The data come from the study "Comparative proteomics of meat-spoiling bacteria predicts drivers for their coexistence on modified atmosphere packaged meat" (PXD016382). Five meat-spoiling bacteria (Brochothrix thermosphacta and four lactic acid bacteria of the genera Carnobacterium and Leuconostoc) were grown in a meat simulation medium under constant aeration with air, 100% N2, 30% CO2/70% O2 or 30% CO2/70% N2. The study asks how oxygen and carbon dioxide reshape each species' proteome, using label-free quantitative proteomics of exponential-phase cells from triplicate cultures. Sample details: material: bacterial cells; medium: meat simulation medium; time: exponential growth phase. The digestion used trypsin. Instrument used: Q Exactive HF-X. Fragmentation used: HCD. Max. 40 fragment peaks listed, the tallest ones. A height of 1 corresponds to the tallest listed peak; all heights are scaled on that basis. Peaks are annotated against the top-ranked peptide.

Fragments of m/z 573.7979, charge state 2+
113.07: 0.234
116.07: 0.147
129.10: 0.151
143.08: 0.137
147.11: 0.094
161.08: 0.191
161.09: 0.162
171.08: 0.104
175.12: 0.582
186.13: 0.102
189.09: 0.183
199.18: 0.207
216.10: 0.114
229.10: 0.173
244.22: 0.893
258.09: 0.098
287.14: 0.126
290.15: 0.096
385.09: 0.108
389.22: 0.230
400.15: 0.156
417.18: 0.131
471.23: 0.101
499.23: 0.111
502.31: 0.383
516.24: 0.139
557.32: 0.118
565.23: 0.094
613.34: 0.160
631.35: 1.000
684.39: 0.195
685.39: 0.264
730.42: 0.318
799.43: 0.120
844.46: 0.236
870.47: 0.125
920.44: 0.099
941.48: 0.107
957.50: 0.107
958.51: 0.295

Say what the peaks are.
175.12 = y1 | 290.15 = y2 | 389.22 = y3 | 502.31 = y4 | 631.35 = y5 | 730.42 = y6 | 844.46 = y7 | 958.51 = y8 | 189.09 = b2 | 417.18 = b4 | 516.24 = b5 | 613.34 = y5-H2O | 941.48 = y8-NH3 | 171.08 = b2-H2O | 400.15 = b4-NH3 | 161.09 = a2 | 216.10 = int(TN) | 229.10 = int(NN)

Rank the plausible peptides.
STNNVEIVDR
Certainty: 99%

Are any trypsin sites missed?
No missed cleavages.